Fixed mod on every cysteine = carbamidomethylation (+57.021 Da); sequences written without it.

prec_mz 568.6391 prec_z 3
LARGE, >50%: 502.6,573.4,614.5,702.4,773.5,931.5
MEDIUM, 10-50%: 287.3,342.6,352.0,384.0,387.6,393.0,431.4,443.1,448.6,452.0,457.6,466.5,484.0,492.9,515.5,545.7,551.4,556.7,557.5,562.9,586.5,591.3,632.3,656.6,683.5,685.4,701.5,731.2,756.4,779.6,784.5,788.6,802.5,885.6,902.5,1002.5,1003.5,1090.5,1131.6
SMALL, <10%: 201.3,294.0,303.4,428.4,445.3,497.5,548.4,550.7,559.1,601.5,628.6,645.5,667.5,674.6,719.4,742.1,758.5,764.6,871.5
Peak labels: 303.4 -> y2, 431.4 -> y3, 573.4 -> y5, 287.3 -> y5++, 702.4 -> y6, 773.5 -> y7, 902.5 -> y8, 452.0 -> y8++, 502.6 -> y9++, 1090.5 -> y10, 545.7 -> y10++, 674.6 -> y13++, 731.2 -> y14++, 428.4 -> b4, 614.5 -> b6, 802.5 -> b8, 931.5 -> b9, 466.5 -> b9++, 1002.5 -> b10, 1131.6 -> b11, 779.6 -> b15++, 685.4 -> y6-NH3, 756.4 -> y7-NH3, 497.5 -> b5-H2O, 683.5 -> b7-H2O, 784.5 -> b8-H2O, 492.9 -> b10-H2O++, 586.5 -> a6 or y11-H2O++, 701.5 -> b7 or b14++, 562.9 -> p-H2O+++
Putative peptide: SRLASVSTEAEAAQRK
Posterior probability: 99%
Next best: n/a
Mods: none
Elemental formula: C69H122N24O26
Calculated mass: 1702.8962 Da
Precursor error: -0.4 ppm
Cleavages seen: 12 of 15
From protein: Microtubule-associated protein (MAP2, A0A6J0SJ26)
Protein positions: 878-893
Taxon: Pogona vitticeps
Precursor neutral mass: 1702.895 Da

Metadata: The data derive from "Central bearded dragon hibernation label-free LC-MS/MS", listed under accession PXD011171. The analysed material came from Pogona vitticeps. Proteolytic enzyme: trypsin. MS instrument: Orbitrap Fusion Lumos. Fragment masses are of low resolution, good to about 0.5 m/z.